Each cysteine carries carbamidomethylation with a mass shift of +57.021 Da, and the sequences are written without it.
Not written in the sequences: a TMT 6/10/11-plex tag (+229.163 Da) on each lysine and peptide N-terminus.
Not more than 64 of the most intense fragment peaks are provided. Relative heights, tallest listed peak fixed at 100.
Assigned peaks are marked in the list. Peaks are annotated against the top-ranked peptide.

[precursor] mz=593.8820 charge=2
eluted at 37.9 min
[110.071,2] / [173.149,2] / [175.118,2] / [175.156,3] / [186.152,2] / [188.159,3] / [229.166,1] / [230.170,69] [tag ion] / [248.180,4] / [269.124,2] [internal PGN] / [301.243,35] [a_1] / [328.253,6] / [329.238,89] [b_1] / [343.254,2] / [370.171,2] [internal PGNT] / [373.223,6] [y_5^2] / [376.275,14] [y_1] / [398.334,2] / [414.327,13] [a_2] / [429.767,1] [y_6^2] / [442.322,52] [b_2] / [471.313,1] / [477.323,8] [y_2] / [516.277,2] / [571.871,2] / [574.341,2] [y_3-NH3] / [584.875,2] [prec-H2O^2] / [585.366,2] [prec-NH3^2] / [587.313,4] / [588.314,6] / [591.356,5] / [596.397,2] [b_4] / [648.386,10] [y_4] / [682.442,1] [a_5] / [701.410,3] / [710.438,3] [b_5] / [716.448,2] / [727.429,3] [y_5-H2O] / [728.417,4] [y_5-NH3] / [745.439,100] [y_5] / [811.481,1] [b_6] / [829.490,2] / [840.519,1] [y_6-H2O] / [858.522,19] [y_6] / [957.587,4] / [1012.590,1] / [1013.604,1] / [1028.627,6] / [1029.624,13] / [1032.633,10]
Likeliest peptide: VIPGNTK
ID confidence: confident
Also possible: nothing close
Mods: only the fixed ones
Mass error: +0.6 ppm
Intensity explained: 83%
Species: Mus musculus
Neutral mass: 1185.749 Da

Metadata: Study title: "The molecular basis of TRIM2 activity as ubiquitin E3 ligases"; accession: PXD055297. Species listed for the study: Homo sapiens and Mus musculus. Conditions of this sample: method: TMT isobaric labelling, high pH reversed-phase fractionation, nanoLC-MS/MS DDA; fraction: fraction 3. The protease used was trypsin. Peptides were fragmented with HCD.